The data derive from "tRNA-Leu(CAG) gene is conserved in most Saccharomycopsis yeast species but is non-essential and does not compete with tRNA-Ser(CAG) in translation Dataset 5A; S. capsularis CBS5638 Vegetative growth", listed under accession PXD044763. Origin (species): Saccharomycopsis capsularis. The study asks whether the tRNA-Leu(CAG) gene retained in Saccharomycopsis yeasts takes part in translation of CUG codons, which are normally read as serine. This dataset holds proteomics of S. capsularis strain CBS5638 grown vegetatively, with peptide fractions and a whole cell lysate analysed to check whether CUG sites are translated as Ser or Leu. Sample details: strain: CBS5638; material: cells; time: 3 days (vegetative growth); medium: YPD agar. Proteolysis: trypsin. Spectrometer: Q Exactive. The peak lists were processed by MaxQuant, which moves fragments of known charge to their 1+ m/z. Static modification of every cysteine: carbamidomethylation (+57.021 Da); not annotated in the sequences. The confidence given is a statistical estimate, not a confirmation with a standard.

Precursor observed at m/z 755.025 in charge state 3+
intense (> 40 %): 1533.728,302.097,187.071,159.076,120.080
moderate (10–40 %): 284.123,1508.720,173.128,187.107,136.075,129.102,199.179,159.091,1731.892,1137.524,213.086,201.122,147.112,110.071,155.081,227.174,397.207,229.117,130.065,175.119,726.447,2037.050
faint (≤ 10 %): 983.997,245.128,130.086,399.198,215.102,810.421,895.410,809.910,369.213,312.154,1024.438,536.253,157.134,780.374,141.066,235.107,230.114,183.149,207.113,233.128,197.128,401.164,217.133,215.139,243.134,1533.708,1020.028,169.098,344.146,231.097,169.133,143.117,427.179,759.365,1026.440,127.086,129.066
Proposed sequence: DADVETVPGEILEDLMHHDK (0.99)
Modifications: none
Formula: C96H151N25O36S
Theoretical neutral mass: 2262.0474 Da
From protein: Anp1 protein (DASC09_046970, A0AAV5QSJ7)
Protein positions: 196-215
Observed mass: 2262.053 Da
Order not shown by the fragments: D1-A2, E5-V7, P8-I11, L15-M16, H18-D19
Ion assignments: {"1533.728": "y13", "302.097": "b3", "187.071": "b2", "159.076": "a2", "284.123": "internal PGE", "129.102": "y1-H2O", "1137.524": "y9", "147.112": "y1", "110.071": "imm(H)", "397.207": "internal PGEI", "130.086": "y1-NH3", "399.198": "y3", "895.410": "y7", "1024.438": "y8", "536.253": "y4", "780.374": "y6", "401.164": "b4", "344.146": "internal DVE"}